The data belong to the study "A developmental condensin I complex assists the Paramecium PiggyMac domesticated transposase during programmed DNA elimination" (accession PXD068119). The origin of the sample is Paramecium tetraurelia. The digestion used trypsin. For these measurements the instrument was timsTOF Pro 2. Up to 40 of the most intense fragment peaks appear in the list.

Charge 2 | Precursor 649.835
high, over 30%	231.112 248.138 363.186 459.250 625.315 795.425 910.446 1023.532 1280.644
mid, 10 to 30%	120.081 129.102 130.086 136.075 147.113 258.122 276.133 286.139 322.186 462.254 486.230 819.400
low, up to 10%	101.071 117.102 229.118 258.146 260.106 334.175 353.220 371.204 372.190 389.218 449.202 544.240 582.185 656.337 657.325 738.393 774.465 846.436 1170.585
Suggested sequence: QFLDGIYVSEK
Probability: 99%
Modified residues: none | Theoretical neutral mass: 1297.6554 Da | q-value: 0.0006 | Neutral mass: 1297.655 Da | Stretches of unproven order: none
Marked peaks: y8 at 910.446 | y7 at 795.425 | y3 at 363.186 | y5 at 625.315 | b9 at 1023.532 | a2 at 248.138 | b2-H2O at 258.122 | b4-H2O at 486.230 | y1 at 147.113 | y4 at 462.254 | b7-H2O at 819.400 | imm. F at 120.081 | y1-H2O at 129.102 | int(LDG) at 286.139 | imm. Y at 136.075 | b2 at 276.133 | y1-NH3 at 130.086 | y10 at 1170.585 | b5-NH3 at 544.240 | int(GIY) at 334.175 | y2-H2O at 258.146 | int(LD) at 229.118 | y6 at 738.393 | b3 at 389.218 | int(DGIY) at 449.202 | b6-H2O at 656.337 | b3-H2O at 371.204 | b6-NH3 at 657.325 | b3-NH3 at 372.190 | a1 at 101.071